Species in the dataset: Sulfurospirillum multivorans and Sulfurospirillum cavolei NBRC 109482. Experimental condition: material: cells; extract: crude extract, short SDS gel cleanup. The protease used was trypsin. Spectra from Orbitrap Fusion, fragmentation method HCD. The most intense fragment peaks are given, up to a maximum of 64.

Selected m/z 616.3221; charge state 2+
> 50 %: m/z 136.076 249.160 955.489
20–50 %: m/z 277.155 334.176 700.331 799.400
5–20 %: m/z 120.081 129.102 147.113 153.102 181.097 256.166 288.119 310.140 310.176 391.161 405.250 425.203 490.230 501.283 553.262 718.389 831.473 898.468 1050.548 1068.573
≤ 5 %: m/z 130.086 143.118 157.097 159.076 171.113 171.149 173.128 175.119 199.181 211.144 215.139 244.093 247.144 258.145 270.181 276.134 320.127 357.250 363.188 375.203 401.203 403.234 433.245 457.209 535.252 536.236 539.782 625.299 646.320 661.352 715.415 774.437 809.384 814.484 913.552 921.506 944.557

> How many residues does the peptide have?
Number of residues: 10.

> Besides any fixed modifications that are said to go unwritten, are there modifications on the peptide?
No, there is none to report.

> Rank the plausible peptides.
1. YLGVVFQDYK	99%

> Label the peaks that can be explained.
120.081 = Imm-F | 129.102 = y1-H2O | 130.086 = y1-NH3 | 136.076 = Imm-Y | 143.118 = int. LG-CO | 147.113 = y1 | 157.097 = int. GV | 171.113 = int. LG | 244.093 = int. QD | 247.144 = int. VF | 249.160 = a2 | 256.166 = int. GVV | 270.181 = int. LGV | 276.134 = int. FQ | 277.155 = b2 | 310.176 = y2 | 334.176 = b3 | 375.203 = int. VFQ | 391.161 = int. FQD | 403.234 = int. GVVF | 405.250 = a4 | 425.203 = y3 | 433.245 = b4 | 490.230 = int. VFQD | 535.252 = y4-H2O | 536.236 = y4-NH3 | 553.262 = y4 | 700.331 = y5 | 799.400 = y6 | 898.468 = y7 | 955.489 = y8 | 1068.573 = y9
Likely interfering peptide: TGEILPEAFVR, 2+, precursor 616.34. Ions: 159.076 = b2 | 175.119 = y1 | 288.119 = b3 | 401.203 = b4 | 718.389 = y6 | 831.473 = y7 | 944.557 = y8